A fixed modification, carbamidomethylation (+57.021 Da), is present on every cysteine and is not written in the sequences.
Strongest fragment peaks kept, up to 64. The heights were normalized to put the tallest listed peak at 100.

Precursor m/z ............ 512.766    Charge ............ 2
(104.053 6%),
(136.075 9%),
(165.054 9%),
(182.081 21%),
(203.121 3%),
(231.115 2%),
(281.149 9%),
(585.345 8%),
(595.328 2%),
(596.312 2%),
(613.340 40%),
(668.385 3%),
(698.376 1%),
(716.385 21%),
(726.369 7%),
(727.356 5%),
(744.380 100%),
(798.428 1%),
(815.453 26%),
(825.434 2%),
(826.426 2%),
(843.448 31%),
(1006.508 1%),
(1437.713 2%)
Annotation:
b(7) 744.380
b(6) 613.340
b(8) 843.448
a(8) 815.453
y(1) 182.081
a(7) 716.385
y(2) 281.149
immonium Y 136.075
a(6) 585.345
b(7)-H2O 726.369
immonium M 104.053
b(7)-NH3 727.356
int VM-CO 203.121
b(6)-NH3 596.312
b(6)-H2O 595.328
int VM 231.115
b(8)-NH3 826.426
Rank 1: QARASVMVY [0.99]
Elemental formula: C44H73N13O13S
Calculated monoisotopic mass: 1023.5172 Da
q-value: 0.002
Protein: Ena/VASP-like protein (EVL, Q9UI08)
Location: 8-16
Measured neutral mass: 1023.517 Da

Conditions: Recorded for this sample: organism: Homo sapiens infected with Mycobacterium bovis BCG; strain: THP-1; material: macrophage-like cells (PMA-differentiated); treatment: infection with BCG-GFP; extract: HLA class I-bound peptides (W6/32 immunoprecipitation); fraction: pooled odd HPLC fractions. Proteolytic digestion was not part of the sample preparation. The instrument was Orbitrap Fusion Lumos.